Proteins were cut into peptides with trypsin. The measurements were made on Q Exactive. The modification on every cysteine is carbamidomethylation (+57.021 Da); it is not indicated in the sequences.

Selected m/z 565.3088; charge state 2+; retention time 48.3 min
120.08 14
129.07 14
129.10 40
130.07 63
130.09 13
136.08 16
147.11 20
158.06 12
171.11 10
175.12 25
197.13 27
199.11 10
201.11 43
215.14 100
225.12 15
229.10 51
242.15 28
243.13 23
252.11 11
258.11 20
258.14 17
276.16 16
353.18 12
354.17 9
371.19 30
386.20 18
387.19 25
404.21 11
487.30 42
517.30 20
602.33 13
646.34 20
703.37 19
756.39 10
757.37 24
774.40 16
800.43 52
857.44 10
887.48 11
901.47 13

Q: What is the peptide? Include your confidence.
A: EIIQELQEK, confident

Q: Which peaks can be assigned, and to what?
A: 215.14 -> a2 | 129.10 -> y1-H2O | 371.19 -> int. IQE | 387.19 -> y3-NH3 | 757.37 -> y6-NH3 | 243.13 -> b2 | 517.30 -> y4 | 147.11 -> y1 | 646.34 -> y5 | 386.20 -> y3-H2O | 258.14 -> y2-H2O | 774.40 -> y6 | 276.16 -> y2 | 225.12 -> b2-H2O | 130.09 -> y1-NH3 | 353.18 -> int. IQE-H2O | 404.21 -> y3 | 887.48 -> y7 | 756.39 -> y6-H2O